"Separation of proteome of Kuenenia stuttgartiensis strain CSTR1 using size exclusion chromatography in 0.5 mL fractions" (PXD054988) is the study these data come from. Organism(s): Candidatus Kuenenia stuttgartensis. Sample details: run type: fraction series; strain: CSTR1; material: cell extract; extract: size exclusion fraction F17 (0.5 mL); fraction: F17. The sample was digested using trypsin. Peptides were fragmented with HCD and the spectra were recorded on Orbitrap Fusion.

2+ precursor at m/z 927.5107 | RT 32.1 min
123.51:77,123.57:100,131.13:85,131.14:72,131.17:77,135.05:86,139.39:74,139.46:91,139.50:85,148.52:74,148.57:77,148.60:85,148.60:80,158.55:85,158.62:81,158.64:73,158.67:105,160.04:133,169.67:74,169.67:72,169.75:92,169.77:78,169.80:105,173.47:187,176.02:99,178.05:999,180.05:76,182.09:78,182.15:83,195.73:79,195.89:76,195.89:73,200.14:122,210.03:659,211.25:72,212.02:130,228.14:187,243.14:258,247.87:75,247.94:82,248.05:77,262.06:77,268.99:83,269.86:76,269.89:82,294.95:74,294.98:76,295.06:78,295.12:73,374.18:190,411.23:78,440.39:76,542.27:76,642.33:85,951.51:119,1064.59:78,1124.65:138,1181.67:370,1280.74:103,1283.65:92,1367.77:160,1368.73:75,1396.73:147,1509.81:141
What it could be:
1) IEMLSVGPDRGQIINLV (0.99)
PTMs: none
Chemical formula: C81H140N22O25S
Precursor mass error: -0.7 ppm
Source protein: Adenylosuccinate synthetase (purA, Q1PYE7)
Protein positions: 410-426
Precursor neutral mass: 1853.007 Da
Identified fragments: {"1124.65": "y10", "1181.67": "y11", "1280.74": "y12", "1367.77": "y13", "243.14": "b2", "374.18": "b3", "1283.65": "b12", "642.33": "b12++", "1396.73": "b13", "1509.81": "b14", "1368.73": "a13"}